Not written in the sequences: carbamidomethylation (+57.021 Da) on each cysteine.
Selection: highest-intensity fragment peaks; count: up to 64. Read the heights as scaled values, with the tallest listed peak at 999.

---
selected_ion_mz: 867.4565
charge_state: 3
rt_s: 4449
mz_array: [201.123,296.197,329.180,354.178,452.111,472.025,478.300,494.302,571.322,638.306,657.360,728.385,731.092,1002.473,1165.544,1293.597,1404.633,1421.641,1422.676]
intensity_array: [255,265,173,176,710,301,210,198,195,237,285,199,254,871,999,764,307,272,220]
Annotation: y4 at 494.302, y5 at 657.360, y8 at 1002.473, y9 at 1165.544, y10 at 1293.597, y11 at 1421.641, b4 at 329.180, b5 at 571.322, y10-H2O++ at 638.306, y11-NH3 at 1404.633, LS internal at 201.123, PVV internal at 296.197
Hits:
#1 GLASK[GG]PVVLSLQQYDTEYSFLK - 90%
Monoisotopic mass: 2599.3534 Da; Share of listed intensity explained: 70%; Backbone bonds with an ion: 8 of 21; Protein match: E3 ubiquitin-protein ligase RNF213 (Rnf213, E9Q555); Position in protein: 3298-3319; Protein's organism: Mus musculus; Order not shown by the fragments: G1-S4, P6-L11, D15-E17, S19-K22

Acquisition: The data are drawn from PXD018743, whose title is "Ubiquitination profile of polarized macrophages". The sample was taken from Mus musculus. Recorded for this sample: material: macrophages; treatment: vehicle (PBS); extract: K-ε-GG ubiquitin remnant peptide enrichment. The digestion used trypsin. Peptides were fragmented with HCD and the spectra were recorded on Q Exactive.